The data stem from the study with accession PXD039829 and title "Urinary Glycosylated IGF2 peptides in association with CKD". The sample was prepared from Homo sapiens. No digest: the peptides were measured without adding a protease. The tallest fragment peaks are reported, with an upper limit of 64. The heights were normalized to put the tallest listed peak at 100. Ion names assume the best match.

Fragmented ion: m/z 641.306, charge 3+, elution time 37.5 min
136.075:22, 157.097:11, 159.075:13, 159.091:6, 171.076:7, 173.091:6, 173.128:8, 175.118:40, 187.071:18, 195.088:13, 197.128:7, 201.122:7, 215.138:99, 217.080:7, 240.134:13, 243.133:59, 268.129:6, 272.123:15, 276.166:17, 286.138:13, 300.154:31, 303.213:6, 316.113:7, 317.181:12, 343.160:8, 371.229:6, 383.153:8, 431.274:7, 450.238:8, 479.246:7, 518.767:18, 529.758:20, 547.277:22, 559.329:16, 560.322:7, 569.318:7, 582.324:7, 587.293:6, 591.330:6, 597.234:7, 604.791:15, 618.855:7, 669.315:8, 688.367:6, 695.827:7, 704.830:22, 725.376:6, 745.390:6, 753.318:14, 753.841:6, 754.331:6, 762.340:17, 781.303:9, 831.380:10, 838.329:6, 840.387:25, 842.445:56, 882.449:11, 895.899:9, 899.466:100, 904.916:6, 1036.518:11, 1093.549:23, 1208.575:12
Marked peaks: 175.118 y1 +R | 303.213 y2 +K | 431.274 y3 +Q | 559.329 y4 +Q | 688.367 y5 +E | 745.390 y6 +G | 842.445 y7 +P | 899.466 y8 +G | 450.238 y8(2+) | 1036.518 y9 +H | 518.767 y9(2+) | 1093.549 y10 +G | 547.277 y10(2+) | 1208.575 y11 +D | 604.791 y11(2+) | 669.315 y12(2+) +E | 704.830 y13(2+) +A | 762.340 y14(2+) +D | 840.387 y16(2+) +GV | 904.916 y17(2+) +E | 243.133 b2 +IE | 300.154 b3 +G | 882.449 y8-17 | 695.827 y13-18(2+) | 831.380 y16-18(2+) | 895.899 y17-18(2+) | 215.138 a2 | 157.097 int. GV | 159.075 int. EG-28 | 187.071 int. EG | 195.088 int. GH | 268.129 int. EGV-18 | 272.123 int. GVD | 286.138 int. EGV | 316.113 int. DAE | 343.160 int. GVDA
Likeliest peptide: IEGVDAEDGHGPGEQQKR
How sure: 99%
PTMs: none | Formula: C78H124N26O31 | Calculated mass: 1920.8926 Da | Share of listed intensity explained: 75% | Protein: Complement factor B (CFB, P00751) | Protein positions: 242-259 | Protein's organism: Homo sapiens